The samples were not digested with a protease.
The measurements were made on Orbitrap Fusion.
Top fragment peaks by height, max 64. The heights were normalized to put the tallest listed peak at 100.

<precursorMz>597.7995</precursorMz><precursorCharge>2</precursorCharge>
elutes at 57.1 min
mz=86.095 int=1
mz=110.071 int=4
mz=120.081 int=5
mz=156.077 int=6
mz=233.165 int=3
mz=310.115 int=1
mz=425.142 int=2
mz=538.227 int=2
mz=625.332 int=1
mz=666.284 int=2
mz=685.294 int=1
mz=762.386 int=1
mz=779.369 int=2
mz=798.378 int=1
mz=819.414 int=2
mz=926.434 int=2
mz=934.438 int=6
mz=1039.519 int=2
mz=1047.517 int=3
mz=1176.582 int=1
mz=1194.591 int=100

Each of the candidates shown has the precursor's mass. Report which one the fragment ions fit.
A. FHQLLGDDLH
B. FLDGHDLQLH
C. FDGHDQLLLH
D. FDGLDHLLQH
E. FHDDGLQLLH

Result: B, FLDGHDLQLH. In terms of matched b and y ions, the counts are 4 for A, 10 for B, 4 for C, 6 for D and 5 for E.

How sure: 99%
Matched peaks:
1194.591,parent
156.077,y1
934.438,y8
120.081,F immonium
110.071,H immonium
233.165,a2
1047.517,y9
926.434,b8
1039.519,b9
819.414,y7
425.142,internal-DGHD
310.115,internal-DGH
86.095,L/I immonium
685.294,b6
762.386,y6
625.332,y5
798.378,b7